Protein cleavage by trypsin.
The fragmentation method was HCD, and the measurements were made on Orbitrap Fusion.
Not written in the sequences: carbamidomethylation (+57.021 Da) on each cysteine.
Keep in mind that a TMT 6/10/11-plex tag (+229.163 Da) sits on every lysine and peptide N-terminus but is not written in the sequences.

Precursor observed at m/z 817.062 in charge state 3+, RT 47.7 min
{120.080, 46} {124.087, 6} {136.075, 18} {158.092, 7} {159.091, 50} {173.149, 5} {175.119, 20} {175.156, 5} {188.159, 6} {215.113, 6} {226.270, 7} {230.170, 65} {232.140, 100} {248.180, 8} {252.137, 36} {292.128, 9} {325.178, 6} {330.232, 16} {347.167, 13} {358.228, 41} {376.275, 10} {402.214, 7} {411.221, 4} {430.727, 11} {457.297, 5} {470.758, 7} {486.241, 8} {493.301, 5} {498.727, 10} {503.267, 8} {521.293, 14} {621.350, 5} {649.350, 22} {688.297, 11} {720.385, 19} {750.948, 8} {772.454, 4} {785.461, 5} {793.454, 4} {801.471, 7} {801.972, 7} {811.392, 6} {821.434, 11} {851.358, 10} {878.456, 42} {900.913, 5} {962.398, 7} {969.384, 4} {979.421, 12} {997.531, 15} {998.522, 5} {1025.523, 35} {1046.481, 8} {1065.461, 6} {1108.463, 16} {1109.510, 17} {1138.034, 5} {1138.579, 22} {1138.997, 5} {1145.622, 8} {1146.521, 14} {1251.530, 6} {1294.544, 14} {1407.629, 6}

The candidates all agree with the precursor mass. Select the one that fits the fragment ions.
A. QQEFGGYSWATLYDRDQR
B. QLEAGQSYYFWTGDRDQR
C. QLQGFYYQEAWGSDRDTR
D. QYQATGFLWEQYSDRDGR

QYQATGFLWEQYSDRDGR, labeled D.

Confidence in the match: 99%
Fragment ions: imm F 120.080; imm Y 136.075; y1-NH3 158.092; imm W 159.091; y1 175.119; y2-NH3 215.113; intact tag 230.170; y2 232.140; y4^2 252.137; int. YQ 292.128; a1 330.232; y3 347.167; b1 358.228; y4-NH3 486.241; a2 493.301; y8^2 498.727; y4 503.267; b2 521.293; a3 621.350; b3 649.350; y6-NH3 688.297; b4 720.385; prec-NH3^3 811.392; b5 821.434; y7-NH3 851.358; b6 878.456; y15^2 900.913; y8-NH3 979.421; a7 997.531; b7 1025.523; y17^2 1046.481; y9-NH3 1108.463; b17^2 1138.034; y10-NH3 1294.544; y11-NH3 1407.629